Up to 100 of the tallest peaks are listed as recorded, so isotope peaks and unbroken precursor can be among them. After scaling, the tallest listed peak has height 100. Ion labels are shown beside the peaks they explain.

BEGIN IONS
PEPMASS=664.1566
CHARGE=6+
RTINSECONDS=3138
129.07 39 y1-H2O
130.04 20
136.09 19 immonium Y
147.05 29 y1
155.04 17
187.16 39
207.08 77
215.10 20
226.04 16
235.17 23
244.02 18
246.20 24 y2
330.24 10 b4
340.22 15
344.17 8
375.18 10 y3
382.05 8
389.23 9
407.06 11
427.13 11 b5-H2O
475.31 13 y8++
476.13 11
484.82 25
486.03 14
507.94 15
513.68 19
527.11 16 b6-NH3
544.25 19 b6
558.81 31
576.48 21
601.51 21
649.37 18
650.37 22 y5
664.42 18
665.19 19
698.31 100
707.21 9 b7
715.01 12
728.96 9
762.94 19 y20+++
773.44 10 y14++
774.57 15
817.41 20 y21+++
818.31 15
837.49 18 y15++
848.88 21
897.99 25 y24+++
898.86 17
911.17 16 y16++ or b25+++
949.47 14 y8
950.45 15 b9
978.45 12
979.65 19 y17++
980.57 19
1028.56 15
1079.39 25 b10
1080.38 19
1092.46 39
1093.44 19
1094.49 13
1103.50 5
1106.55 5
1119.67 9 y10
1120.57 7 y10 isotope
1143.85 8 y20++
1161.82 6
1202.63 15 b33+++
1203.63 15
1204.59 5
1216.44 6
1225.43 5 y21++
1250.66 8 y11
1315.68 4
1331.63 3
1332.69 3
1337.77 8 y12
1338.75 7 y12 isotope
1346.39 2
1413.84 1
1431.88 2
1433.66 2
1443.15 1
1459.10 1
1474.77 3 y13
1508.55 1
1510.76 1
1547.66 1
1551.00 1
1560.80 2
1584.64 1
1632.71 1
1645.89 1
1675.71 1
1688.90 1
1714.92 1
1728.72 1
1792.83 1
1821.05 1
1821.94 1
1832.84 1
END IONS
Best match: SGNADVYENEIPGGQYTNLHFQAHSMGLGNKFKEVK (prob. 0.99)
Modified residues: none
Molecular formula: C175H263N49O56S
Cleavages seen: 20 of 35
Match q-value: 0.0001
Order not fixed by the main ion series: S1-A4, D5-V6, E8-N9, I11-P12, G13-Q15, T17-L19, H20-F21, G27-L28, G29-K31, F32-K33

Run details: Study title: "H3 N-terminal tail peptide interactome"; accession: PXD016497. Species of origin: Xenopus laevis. The sample: material: egg extract; extract: biotinylated H3.3 N-terminal tail peptide pull-down, streptavidin beads. The proteins had been digested by trypsin. MS/MS on Orbitrap Fusion, fragmentation by HCD. MS2 resolution: low (0.5 m/z tolerance).